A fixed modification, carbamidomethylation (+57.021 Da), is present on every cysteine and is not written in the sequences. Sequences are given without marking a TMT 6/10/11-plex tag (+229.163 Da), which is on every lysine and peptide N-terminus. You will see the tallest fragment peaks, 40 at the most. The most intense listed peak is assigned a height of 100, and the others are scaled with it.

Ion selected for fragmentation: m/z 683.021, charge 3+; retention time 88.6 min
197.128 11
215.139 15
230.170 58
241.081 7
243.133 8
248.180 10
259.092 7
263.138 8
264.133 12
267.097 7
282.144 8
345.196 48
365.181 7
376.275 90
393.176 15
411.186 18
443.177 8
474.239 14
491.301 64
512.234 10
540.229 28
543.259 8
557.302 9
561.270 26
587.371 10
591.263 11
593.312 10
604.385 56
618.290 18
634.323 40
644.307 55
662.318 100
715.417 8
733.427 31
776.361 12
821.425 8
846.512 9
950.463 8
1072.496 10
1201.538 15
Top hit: N(+0.98)ESTPPSEELELDK
How sure: firm, 99%
Modifications: deamidation on N1
Calculated mass: 2046.0410 Da
Explained intensity: 83%
Backbone bonds with an ion: 10 of 13
From protein: tRNA methyltransferase 10 homolog C (TRMT10C, Q7L0Y3)
Protein's organism: Homo sapiens
Measured neutral mass: 2046.041 Da
Ion assignments: 215.139 is internal EL-CO, 230.170 is cleaved tag, 241.081 is internal EE-H2O, 243.133 is internal EL, 259.092 is internal EE, 264.133 is internal PPS-H2O, 282.144 is internal PPS, 345.196 is b1, 376.275 is y1, 411.186 is internal PPSE, 443.177 is internal PSEE, 474.239 is b2, 491.301 is y2, 540.229 is internal PPSEE, 543.259 is b3-H2O, 561.270 is b3, 604.385 is y3, 634.323 is a4, 644.307 is b4-H2O, 662.318 is b4, 715.417 is y4-H2O, 733.427 is y4, 846.512 is y5, 1072.496 is b8, 1201.538 is b9

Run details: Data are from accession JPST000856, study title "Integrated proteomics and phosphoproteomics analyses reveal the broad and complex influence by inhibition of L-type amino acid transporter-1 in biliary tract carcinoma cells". The origin of the sample is Homo sapiens. Conditions of this sample: strain: KKU-213; material: biliary tract cancer cells; extract: whole proteome. The protein sample was treated with trypsin for digestion. Instrument | Q Exactive.